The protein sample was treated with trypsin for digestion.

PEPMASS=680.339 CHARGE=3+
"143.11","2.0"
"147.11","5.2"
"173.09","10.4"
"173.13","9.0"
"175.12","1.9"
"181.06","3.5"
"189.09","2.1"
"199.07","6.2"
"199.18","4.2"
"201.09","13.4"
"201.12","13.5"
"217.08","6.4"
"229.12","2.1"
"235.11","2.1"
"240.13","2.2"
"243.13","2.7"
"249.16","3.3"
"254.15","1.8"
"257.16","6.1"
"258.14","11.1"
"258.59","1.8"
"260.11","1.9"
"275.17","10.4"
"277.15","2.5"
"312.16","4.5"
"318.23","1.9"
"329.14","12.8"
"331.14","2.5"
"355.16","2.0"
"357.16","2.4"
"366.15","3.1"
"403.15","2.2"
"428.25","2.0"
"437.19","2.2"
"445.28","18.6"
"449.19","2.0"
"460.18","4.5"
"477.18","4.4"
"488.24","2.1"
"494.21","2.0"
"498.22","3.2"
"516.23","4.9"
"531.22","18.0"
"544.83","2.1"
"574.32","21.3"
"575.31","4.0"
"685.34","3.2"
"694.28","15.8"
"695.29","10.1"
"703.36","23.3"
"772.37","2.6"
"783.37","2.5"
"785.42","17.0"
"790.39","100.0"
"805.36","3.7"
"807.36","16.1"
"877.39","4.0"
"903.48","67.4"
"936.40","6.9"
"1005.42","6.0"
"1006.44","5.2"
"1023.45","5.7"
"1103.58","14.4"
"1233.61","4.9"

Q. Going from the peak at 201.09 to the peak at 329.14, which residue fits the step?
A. A difference of 128.05 is observed; it matches glutamine (Q), residue mass 128.06.

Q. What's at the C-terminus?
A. K, lysine.

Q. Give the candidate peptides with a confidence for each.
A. AEQMAYLESLLSEEGLQK
Probability: 99%
Alternatives: n/a

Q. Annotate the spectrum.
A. 147.11 [y1]; 173.09 [a2]; 173.13 [internal-SL-CO]; 189.09 [internal-ES-CO]; 199.07 [internal-ES-H2O]; 201.09 [b2]; 201.12 [internal-SL]; 217.08 [internal-ES]; 235.11 [internal-AY]; 243.13 [internal-LE]; 249.16 [internal-YL-CO]; 257.16 [y2-H2O]; 258.14 [y2-NH3]; 260.11 [internal-QM]; 275.17 [y2]; 277.15 [internal-YL]; 329.14 [b3]; 331.14 [internal-QMA]; 366.15 [internal-MAY]; 403.15 [internal-SEEG]; 428.25 [y4-NH3]; 445.28 [y4]; 460.18 [b4]; 531.22 [b5]; 574.32 [y5]; 685.34 [y6-H2O]; 694.28 [b6]; 703.36 [y6]; 772.37 [y7-H2O]; 790.39 [y7]; 807.36 [b7]; 903.48 [y8]; 936.40 [b8]; 1005.42 [b9-H2O]; 1023.45 [b9]; 1103.58 [y10]

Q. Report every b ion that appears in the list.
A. b2, b3, b4, b5, b6, b7, b8 and b9.

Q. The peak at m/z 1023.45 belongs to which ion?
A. m/z 1023.45 corresponds to b9, i.e. the first 9 residues (AEQMAYLES), charge 1+.